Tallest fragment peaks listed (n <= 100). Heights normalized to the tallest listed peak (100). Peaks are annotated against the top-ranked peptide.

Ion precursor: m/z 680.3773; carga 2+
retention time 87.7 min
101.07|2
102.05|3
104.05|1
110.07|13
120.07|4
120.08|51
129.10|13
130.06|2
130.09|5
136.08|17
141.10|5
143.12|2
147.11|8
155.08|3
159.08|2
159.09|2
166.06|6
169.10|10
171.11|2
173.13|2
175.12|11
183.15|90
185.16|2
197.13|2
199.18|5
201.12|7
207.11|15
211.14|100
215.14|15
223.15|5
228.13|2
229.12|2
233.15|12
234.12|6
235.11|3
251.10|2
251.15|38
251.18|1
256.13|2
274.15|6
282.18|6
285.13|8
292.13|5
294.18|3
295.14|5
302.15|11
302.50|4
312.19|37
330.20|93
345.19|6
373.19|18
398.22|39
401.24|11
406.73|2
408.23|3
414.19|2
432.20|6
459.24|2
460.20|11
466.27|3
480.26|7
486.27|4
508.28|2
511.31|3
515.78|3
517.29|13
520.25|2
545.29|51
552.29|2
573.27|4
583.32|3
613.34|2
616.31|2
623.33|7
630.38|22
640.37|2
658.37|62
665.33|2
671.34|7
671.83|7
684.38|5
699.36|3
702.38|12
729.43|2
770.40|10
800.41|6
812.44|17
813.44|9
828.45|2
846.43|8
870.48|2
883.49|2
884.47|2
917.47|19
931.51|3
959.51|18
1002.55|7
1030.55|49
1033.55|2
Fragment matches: [(120.07, "y1 +T"), (233.15, "y2 +L"), (330.20, "y3 +P"), (401.24, "y4 +A"), (702.38, "y7 +PGF"), (251.15, "b2 +LH"), (398.22, "b3 +F"), (545.29, "b4 +F"), (658.37, "b5 +I"), (812.44, "b7 +PG"), (406.73, "b7++"), (959.51, "b8 +F"), (480.26, "b8++"), (1030.55, "b9 +A"), (515.78, "b9++"), (102.05, "y1-H2O"), (215.14, "y2-H2O"), (312.19, "y3-H2O"), (223.15, "a2"), (517.29, "a4"), (630.38, "a5"), (931.51, "a8"), (1002.55, "a9"), (141.10, "AP-CO internal"), (155.08, "PG internal"), (169.10, "AP internal"), (183.15, "IP-CO internal"), (211.14, "IP internal"), (282.18, "APL internal"), (285.13, "HF internal"), (295.14, "FF internal"), (302.15, "PGF internal"), (373.19, "PGFA internal"), (408.23, "FFI internal"), (432.20, "HFF internal"), (583.32, "PGFAPL internal"), (110.07, "imm H"), (120.08, "imm F")]
Possible peptides: {"LHFFIPGFAPLT": "99%"}
Modifications: none | Explained intensity: 75% | Bonds covered: 9 of 11 | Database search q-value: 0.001 | Organism: Nasonia vitripennis | Precursor neutral mass: 1358.740 Da | Cleavage: one end was not made by the enzyme

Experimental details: Origin (species): Nasonia vitripennis. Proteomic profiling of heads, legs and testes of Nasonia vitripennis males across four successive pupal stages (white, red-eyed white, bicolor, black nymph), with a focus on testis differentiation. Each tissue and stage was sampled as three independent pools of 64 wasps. Proteolysis: trypsin. Acquisition instrument: Q Exactive HF.